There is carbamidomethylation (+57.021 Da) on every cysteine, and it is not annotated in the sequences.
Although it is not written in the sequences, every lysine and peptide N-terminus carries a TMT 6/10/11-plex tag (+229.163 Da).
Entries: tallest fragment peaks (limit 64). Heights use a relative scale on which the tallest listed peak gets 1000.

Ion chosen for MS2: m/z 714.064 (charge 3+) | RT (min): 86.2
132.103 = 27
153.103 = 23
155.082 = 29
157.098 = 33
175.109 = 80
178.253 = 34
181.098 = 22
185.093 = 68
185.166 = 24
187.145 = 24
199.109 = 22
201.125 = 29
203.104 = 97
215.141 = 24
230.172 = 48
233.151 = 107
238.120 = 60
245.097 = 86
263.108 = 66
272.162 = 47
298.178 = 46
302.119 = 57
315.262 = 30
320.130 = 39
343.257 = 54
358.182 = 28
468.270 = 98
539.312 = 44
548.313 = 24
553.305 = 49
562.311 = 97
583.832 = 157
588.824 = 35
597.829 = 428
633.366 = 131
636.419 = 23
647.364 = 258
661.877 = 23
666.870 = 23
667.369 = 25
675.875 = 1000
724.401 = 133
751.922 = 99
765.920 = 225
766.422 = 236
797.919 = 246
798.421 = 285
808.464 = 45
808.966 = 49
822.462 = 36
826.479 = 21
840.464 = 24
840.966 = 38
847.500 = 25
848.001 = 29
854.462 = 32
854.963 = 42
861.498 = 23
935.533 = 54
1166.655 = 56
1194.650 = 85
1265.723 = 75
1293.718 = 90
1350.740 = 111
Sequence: IHRPSDTSAVGPM[+15.9949]LVTTL
P(correct): 0.98
PTMs: oxidation on M13
Bonds covered: 12 of 17
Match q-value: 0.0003
From protein: Urocanate reductase (Dhaf_4309, B8FUP4)
Protein positions: 161-178
Measured neutral mass: 2139.170 Da
Termini: one end was not made by the enzyme
Ion assignments:
ion	m/z
b11(2+)	675.875
b9(2+)	597.829
b13(2+) iso1	798.421
b10(2+)	647.364
b13(2+)	797.919
b12(2+)	724.401
b11	1350.740
y2	233.151
b6(2+)	468.270
b8(2+)	562.311
internal-TT	203.104
b10	1293.718
internal-PM[+15.9949]	245.097
b9	1194.650
internal-TT-CO	175.109
a10	1265.723
internal-PS	185.093
internal-GPM[+15.9949]	302.119
a9	1166.655
b6	935.533
b1	343.257
b8-H2O(2+)	553.305
tag ion	230.172
b14(2+) iso1	854.963
b9-H2O(2+)	588.824
internal-VG	157.098
b14(2+)	854.462
a1	315.262
internal-GP	155.082
internal-VT	201.125
internal-PM[+15.9949]L	358.182
y1	132.103
b11-H2O(2+) iso1	667.369
y2-H2O	215.141
b3	636.419
b11-H2O(2+)	666.870

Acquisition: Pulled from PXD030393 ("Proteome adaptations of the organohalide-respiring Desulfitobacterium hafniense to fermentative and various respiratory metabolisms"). Species sampled: Desulfitobacterium hafniense DCB-2. The sample: strain: DCB-2; material: cells; extract: OFF-Gel peptide fraction; fraction: 09. The proteins underwent trypsin digestion. Acquired on Orbitrap Fusion Lumos with HCD.